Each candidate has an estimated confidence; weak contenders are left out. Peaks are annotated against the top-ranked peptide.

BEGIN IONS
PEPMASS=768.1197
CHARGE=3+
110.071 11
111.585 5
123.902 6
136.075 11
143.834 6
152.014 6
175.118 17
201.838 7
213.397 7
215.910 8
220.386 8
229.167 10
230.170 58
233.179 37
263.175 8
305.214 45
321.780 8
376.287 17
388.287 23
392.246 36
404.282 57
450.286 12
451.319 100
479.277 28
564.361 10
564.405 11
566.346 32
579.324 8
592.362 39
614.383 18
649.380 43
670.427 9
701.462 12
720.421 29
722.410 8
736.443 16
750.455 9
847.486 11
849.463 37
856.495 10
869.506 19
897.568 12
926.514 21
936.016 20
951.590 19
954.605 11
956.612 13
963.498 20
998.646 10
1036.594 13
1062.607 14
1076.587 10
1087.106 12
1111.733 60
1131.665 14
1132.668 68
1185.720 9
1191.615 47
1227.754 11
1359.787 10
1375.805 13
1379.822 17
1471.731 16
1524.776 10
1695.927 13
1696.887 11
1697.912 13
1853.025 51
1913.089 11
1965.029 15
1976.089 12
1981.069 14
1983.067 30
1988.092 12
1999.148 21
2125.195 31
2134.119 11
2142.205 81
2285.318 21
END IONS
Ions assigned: y1 at 451.319 | y2 at 566.346 | y3 at 998.646 | y4 at 1111.733 | y6++ at 670.427 | b1 at 392.246 | b2 at 479.277 | b3 at 592.362 | b4 at 720.421 | b5 at 849.463 | b6 at 963.498 | b7 at 1076.587 | b8 at 1191.615 | b11++ at 926.514 | y9-NH3++ at 847.486 | a3 at 564.361 | cleaved tag at 305.214
Potential peptides:
- [+304.2071]-SSLQENLDLK[+304.2071]DK[+304.2071]	0.99
PTMs: a TMTpro tag on the N-terminus, a TMTpro tag on K10 and a TMTpro tag on K12 | Elemental formula: C82[13C]21H175N19[15N]6O32 | Explained intensity: 33% | Backbone bonds with an ion: 11 of 11 | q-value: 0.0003 | Neutral mass: 2301.337 Da

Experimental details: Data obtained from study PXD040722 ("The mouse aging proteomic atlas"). The sample originates from Mus musculus. Sample conditions: strain: C57BL/6J; genotype: wild type; mixed in run: ages 6, 15, 24 and 30 months. Proteins were digested with trypsin. The instrument was Orbitrap Fusion Lumos.